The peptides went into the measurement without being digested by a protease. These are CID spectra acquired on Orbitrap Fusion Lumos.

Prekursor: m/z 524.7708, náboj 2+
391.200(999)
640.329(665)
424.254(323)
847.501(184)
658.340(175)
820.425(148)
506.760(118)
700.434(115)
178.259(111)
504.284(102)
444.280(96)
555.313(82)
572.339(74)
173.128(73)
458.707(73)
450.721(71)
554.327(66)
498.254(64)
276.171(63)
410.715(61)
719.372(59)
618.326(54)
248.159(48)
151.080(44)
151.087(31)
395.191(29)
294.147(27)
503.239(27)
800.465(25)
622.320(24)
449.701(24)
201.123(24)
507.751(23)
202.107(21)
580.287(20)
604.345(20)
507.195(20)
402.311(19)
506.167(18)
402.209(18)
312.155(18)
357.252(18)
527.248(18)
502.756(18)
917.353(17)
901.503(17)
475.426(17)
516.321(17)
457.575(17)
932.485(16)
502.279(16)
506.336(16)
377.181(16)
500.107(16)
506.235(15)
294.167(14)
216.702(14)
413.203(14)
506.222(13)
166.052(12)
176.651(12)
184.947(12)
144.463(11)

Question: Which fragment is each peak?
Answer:
391.200  y3
640.329  b6-H2O
658.340  b6
820.425  y7
504.284  y4
554.327  y5-CH4SO
410.715  y7^2
719.372  y6
618.326  y5
294.147  y2
201.123  a2
312.155  b3-H2O
527.248  b5-H2O
413.203  b4-H2O
166.052  y1

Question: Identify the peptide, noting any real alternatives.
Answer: EVTTNIPKM(+15.99)
Estimated probability: 0.99